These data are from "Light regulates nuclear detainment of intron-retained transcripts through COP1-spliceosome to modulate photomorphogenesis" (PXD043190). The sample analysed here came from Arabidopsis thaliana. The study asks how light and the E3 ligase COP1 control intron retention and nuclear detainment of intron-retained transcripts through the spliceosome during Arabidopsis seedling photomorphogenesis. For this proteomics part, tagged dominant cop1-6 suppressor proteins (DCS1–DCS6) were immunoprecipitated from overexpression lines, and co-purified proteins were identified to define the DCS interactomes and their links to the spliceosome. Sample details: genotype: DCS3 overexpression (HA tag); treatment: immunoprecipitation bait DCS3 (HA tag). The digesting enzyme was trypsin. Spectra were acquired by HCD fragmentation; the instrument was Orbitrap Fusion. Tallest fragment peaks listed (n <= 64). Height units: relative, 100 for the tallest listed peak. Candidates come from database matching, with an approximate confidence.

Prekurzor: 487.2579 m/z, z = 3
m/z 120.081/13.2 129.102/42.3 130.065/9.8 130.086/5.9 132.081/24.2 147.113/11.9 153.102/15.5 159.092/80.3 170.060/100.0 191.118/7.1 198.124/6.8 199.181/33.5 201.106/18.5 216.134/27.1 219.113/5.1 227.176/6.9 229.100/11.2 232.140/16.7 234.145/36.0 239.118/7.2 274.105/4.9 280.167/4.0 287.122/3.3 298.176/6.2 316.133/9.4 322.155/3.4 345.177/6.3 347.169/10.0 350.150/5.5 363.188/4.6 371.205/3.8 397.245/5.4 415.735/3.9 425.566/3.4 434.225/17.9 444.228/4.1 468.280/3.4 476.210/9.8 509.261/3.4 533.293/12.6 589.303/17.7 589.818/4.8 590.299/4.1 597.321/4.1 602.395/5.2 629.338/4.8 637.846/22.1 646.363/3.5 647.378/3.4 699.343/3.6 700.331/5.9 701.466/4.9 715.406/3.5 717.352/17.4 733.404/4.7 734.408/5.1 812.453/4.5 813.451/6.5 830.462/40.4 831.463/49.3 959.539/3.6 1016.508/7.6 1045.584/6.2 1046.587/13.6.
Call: WPMSKPSLVAESK
Assignment confidence: 0.75
Lower-ranked matches: WPMSKPSVIAESK (confidence 0.25)
Neutral mass: 1458.752 Da
Fragment assignments for the first candidate: y1-H2O (129.102); y1-NH3 (130.086); y1 (147.113); imm(W) (159.092); y2-H2O (216.134); y2 (234.145); internal PSL-H2O (280.167); internal PSL (298.176); internal PMS (316.133); y3-H2O (345.177); y3 (363.188); internal PSLV (397.245); y8²⁺ (415.735); y4 (434.225); internal PMSK (444.228); internal PSLVA (468.280); y5 (533.293); internal PSLVAE (597.321); y7-H2O (715.406); y7 (733.404); y8-H2O (812.453); y8 (830.462); y10 (1045.584)